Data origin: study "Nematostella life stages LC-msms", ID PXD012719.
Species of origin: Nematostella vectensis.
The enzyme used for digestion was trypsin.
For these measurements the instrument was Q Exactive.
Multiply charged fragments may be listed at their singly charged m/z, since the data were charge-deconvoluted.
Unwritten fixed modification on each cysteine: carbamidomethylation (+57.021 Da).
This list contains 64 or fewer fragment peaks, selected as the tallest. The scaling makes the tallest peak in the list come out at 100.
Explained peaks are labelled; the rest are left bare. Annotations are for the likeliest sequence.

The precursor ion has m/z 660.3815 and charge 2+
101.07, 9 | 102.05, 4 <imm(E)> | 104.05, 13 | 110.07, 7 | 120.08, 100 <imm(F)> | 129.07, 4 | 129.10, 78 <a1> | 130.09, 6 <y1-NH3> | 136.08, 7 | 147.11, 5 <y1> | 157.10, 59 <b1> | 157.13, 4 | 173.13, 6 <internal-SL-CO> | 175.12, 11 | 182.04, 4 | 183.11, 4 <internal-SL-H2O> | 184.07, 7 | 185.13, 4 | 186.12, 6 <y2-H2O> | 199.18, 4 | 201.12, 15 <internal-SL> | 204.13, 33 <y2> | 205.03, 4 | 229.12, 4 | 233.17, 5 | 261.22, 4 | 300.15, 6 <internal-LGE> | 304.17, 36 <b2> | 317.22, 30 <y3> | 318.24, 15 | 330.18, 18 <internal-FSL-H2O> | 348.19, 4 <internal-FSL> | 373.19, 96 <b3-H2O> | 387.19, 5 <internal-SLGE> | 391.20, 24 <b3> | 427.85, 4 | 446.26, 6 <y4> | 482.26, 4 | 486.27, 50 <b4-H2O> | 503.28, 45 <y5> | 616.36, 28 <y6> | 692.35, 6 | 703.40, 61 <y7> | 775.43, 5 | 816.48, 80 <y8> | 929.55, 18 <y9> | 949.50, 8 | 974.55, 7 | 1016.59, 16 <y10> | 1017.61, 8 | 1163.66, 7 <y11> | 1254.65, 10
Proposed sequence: [Carbamyl]-LFSLLSLGEIGK (90%)
Modified residues: carbamylation on the N-terminus | Molecular formula: C61H102N14O18 | Matched intensity: 84% | Cleavages seen: 11 of 11 | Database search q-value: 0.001 | Neutral mass: 1318.748 Da